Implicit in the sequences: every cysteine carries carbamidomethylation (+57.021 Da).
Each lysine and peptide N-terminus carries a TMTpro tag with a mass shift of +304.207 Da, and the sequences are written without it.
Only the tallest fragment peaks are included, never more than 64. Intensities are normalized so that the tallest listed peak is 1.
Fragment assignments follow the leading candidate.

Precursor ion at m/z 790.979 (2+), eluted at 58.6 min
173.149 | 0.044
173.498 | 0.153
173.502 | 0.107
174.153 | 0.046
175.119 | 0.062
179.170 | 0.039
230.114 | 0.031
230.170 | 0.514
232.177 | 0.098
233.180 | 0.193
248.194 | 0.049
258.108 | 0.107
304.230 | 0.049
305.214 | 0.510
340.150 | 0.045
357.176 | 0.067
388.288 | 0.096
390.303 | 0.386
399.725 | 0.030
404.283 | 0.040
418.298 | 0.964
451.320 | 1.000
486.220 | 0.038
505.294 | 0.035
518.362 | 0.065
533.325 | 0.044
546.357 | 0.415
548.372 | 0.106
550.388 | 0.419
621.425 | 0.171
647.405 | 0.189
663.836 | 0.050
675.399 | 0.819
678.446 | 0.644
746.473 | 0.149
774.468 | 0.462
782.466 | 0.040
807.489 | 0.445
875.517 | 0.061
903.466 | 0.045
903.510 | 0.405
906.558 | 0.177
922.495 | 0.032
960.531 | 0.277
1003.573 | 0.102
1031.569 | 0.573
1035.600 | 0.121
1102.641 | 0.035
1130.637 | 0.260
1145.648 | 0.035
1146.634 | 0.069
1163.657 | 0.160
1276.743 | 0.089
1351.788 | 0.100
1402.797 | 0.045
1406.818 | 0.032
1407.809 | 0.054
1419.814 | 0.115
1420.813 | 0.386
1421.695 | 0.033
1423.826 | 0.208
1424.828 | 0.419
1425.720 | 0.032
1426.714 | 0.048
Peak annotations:
- 451.320: y1 +K
- 550.388: y2 +V
- 621.425: y3 +A
- 678.446: y4 +G
- 807.489: y5 +E
- 906.558: y6 +V
- 1035.600: y7 +E
- 1163.657: y8 +Q
- 418.298: b1 +L
- 546.357: b2 +Q
- 675.399: b3 +E
- 774.468: b4 +V
- 903.510: b5 +E
- 960.531: b6 +G
- 1031.569: b7 +A
- 1130.637: b8 +V
- 1145.648: y8-H2O
- 1146.634: y8-NH3
- 390.303: a1
- 518.362: a2
- 647.405: a3
- 746.473: a4
- 875.517: a5
- 1003.573: a7
- 1102.641: a8
- 782.466: precursor-NH3++
- 230.114: int(QE-CO)
- 258.108: int(QE)
- 357.176: int(QEV)
- 486.220: int(QEVE)
- 305.214: cleaved tag
Candidate sequences:
- LQEVEGAVK - secure
PTMs: only the fixed ones; Formula: C58[13C]14H123N13[15N]4O21; Theoretical neutral mass: 1579.9431 Da; Bond coverage: 8 of 8; Protein match: Myosin-11 (Fragments) (Myh11, Q63862); Species: Rattus norvegicus; Order not shown by the fragments: none

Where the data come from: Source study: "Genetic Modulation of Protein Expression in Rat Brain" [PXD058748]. The sample originates from Rattus norvegicus. The sample: material: whole brain. Digestion enzyme: trypsin. Peptides were fragmented with HCD and the spectra were recorded on Orbitrap Fusion.